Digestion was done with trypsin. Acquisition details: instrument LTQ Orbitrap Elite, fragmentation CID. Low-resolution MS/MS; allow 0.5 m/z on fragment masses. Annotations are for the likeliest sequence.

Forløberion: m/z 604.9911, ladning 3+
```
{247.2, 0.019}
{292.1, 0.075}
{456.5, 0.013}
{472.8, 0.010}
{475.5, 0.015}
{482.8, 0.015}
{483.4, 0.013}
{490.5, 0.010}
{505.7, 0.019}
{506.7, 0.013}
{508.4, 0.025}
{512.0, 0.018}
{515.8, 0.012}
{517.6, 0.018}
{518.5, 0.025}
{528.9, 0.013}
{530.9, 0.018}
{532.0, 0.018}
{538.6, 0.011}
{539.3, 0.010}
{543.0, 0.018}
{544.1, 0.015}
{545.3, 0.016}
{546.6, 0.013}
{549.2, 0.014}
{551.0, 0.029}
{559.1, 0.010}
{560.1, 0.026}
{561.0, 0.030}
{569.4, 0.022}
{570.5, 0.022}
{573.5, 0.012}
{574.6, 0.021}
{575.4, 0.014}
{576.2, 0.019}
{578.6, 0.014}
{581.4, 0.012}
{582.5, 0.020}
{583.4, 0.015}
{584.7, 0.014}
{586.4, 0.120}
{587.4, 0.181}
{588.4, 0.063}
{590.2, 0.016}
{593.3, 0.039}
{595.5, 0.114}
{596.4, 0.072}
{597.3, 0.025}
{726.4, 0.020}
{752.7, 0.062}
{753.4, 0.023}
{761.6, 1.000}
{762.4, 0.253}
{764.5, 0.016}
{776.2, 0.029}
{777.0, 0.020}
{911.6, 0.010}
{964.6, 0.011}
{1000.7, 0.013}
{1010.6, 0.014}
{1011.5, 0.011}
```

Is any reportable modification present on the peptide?
No.

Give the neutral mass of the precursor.
The calculation (m/z − 1.00728) × 3 returns 1811.951 Da.

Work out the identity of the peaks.
761.6  y15(2+)
292.1  b2 +YK

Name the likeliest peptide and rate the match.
{"YKPTVTIVNAENAAHGK": "99%"}

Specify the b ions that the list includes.
b2.